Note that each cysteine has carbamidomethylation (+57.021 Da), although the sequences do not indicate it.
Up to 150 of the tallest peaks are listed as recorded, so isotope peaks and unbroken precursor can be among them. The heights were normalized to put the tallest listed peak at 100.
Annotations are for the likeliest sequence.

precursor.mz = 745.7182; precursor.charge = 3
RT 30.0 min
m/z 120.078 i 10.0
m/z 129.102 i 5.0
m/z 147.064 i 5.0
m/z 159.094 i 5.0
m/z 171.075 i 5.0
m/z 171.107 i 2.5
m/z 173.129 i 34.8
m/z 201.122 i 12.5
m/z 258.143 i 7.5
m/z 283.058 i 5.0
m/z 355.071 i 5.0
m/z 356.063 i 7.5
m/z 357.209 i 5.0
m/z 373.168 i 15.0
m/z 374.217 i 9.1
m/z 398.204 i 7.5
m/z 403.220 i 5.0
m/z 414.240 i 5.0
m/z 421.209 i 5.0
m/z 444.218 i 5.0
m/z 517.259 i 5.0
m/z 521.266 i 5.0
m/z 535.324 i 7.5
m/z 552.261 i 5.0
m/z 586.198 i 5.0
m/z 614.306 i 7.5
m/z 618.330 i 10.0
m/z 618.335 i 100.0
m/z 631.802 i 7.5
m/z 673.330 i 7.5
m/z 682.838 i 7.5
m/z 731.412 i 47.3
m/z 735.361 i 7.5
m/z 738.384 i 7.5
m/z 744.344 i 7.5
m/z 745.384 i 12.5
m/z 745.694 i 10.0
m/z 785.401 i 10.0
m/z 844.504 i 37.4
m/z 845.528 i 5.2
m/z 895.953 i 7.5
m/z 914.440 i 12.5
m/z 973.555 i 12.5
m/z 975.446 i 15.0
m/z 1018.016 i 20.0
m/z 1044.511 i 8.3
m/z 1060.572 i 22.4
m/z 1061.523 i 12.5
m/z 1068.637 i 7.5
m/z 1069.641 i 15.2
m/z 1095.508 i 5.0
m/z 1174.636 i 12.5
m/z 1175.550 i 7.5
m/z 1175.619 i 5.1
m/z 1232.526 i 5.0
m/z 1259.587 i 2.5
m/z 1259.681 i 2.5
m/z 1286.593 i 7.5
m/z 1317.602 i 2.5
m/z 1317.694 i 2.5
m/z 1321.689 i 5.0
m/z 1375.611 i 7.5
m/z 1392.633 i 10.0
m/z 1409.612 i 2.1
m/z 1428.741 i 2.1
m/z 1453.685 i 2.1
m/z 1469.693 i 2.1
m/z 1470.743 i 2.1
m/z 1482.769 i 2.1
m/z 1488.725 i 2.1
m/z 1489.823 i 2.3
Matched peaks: 374.217 = y3; 618.335 = y5; 731.412 = y6; 844.504 = y7; 973.555 = y8; 1060.572 = y9; 1174.636 = y10; 1321.689 = y11; 1018.016 = y18^2; 201.122 = b2; 258.143 = b3; 373.168 = b4; 785.401 = b8; 914.440 = b9; 1061.523 = b10; 1175.550 = b11; 631.802 = b12^2; 414.240 = y7-17^2; 1044.511 = b10-17; 173.129 = a2; 357.209 = DKL internal; 120.078 = Imm-F
Match: SLGDKLGNEFNSEILPFAQR
Match probability: 99%
Other candidates: -
PTMs: none | Molecular formula: C99H155N27O32 | Monoisotopic mass: 2234.1331 Da | Matched intensity: 59% | Cleavages seen: 12 of 19 | Measured neutral mass: 2234.133 Da | Residues the ladder does not order: S1-L2, K5-N8, P16-F17, A18-R20

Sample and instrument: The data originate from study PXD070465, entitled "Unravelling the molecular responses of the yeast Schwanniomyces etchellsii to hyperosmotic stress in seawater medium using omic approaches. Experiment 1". Experimental condition: organism: Schwanniomyces etchellsii; strain: CECT 11406; material: yeast cells. Peptides were produced with trypsin as the protease. Recorded on TripleTOF 6600+.